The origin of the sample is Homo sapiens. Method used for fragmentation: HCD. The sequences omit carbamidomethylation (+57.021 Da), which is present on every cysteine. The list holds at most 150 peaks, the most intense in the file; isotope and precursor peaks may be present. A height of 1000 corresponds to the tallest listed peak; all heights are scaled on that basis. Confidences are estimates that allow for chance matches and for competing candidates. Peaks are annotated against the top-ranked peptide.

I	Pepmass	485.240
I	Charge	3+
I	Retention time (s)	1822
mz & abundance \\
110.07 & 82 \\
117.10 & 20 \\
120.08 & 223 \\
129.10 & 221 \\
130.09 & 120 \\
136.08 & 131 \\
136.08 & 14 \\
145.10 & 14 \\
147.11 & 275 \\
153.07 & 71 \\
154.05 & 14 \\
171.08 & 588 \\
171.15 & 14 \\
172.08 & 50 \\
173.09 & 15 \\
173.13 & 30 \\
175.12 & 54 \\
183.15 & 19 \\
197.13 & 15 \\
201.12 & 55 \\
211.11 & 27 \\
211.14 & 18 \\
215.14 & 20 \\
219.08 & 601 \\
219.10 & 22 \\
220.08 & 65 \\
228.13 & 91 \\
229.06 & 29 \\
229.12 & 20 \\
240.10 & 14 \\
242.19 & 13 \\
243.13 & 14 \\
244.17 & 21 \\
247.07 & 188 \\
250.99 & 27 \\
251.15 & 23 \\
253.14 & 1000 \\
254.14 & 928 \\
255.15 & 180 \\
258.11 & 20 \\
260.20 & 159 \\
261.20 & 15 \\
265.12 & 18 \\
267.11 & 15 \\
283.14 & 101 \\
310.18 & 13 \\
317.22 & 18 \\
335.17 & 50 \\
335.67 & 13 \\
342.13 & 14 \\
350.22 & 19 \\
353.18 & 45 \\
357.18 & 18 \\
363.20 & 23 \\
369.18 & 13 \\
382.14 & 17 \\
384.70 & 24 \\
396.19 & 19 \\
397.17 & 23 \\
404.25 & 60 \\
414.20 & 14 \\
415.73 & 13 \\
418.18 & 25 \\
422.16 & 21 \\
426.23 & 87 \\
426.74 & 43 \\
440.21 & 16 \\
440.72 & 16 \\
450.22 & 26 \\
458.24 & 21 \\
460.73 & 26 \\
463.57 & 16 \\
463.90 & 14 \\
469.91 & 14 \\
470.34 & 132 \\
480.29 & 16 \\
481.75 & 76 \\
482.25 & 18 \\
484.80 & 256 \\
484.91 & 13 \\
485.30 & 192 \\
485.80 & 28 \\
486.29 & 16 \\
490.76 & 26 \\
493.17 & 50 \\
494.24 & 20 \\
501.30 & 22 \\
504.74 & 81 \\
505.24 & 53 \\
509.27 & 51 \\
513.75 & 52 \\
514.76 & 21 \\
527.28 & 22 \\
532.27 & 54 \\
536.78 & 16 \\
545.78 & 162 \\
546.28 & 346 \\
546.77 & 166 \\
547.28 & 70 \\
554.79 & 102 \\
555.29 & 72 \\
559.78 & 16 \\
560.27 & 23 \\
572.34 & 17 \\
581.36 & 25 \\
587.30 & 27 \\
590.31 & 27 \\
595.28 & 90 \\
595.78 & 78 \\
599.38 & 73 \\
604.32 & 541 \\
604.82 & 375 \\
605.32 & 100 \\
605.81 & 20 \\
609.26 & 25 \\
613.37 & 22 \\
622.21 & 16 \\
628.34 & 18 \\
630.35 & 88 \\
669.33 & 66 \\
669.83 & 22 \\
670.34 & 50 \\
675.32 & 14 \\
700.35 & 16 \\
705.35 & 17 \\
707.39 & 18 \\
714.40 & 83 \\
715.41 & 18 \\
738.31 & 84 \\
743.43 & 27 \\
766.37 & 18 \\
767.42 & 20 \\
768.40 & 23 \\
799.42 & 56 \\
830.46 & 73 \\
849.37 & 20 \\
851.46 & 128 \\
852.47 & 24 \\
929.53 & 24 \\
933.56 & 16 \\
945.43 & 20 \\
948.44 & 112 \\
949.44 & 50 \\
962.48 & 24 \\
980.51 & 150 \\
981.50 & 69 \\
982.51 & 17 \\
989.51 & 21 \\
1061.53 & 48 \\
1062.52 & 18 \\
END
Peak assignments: 110.07 [immonium H]; 129.10 [y1-H2O]; 130.09 [y1-NH3]; 147.11 [y1]; 183.15 [int. PI-CO]; 211.14 [int. PI]; 219.08 [a2]; 220.08 [a2 M+1]; 228.13 [int. VQ]; 229.06 [b2-H2O]; 240.10 [int. QE-H2O]; 242.19 [y2-H2O]; 247.07 [b2]; 258.11 [int. QE]; 260.20 [y2]; 261.20 [y2 M+1]; 357.18 [int. VQE]; 382.14 [int. EHD]; 426.23 [y7++]; 426.74 [y7++ M+1]; 470.34 [y4]; 481.75 [y8-H2O++]; 482.25 [y8-H2O++ M+1]; 490.76 [y8++]; 494.24 [int. VQEH]; 545.78 [y9-H2O++]; 546.28 [y9-NH3++]; 546.77 [y9-NH3++ M+1]; 547.28 [y9-NH3++ M+2]; 554.79 [y9++]; 555.29 [y9++ M+1]; 581.36 [y5-H2O]; 599.38 [y5]; 604.32 [y10++]; 604.82 [y10++ M+1]; 605.32 [y10++ M+2]; 714.40 [y6]; 851.46 [y7]; 852.47 [y7 M+1]; 980.51 [y8]
Candidates: {"DMVQEHDEPILK": 0.99}
Modifications: none
Formula: C62H100N16O22S
Backbone bonds with an ion: 9 of 11
Organism: Homo sapiens
Residues whose order the peaks leave open: D1-M2, P9-I10